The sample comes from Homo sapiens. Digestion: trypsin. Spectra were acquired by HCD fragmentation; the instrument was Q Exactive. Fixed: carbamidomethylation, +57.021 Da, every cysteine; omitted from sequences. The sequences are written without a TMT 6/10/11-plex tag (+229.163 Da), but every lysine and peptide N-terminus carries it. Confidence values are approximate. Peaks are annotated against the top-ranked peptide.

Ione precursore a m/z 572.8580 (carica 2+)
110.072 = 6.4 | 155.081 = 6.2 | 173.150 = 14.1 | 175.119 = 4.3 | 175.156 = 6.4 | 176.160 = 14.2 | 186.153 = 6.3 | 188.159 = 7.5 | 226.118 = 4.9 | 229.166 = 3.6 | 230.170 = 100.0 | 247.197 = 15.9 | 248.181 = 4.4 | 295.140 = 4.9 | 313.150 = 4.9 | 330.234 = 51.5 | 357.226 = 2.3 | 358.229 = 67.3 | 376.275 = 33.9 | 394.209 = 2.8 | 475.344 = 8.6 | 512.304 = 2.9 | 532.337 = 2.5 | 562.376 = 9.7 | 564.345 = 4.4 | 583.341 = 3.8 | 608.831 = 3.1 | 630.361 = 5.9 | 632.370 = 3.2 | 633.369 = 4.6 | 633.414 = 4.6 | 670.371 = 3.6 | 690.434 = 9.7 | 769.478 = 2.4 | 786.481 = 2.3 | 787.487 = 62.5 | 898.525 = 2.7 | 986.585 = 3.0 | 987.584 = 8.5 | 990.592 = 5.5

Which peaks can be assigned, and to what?
155.081 = int PG; 226.118 = int PGA; 230.170 = cleaved tag; 313.150 = int PGAS; 330.234 = a1; 358.229 = b1; 376.275 = y1; 475.344 = y2; 512.304 = b3; 562.376 = y3; 564.345 = parent-NH3²⁺; 583.341 = b4; 633.414 = y4; 670.371 = b5; 690.434 = y5; 769.478 = y6-H2O; 787.487 = y6

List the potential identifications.
QPGASVK
Confidence in the match: 99%

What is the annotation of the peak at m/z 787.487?
The peak at m/z 787.487 is y6: the last 6 residues (PGASVK), charge 1+.

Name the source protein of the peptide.
Probable non-functional immunoglobulin heavy variable 7-81 (IGHV7-81, A0A0B4J1V7), residues 32 to 38.

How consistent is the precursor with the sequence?
The calculated value is m/z 572.8582, and the resulting error is -0.3 ppm.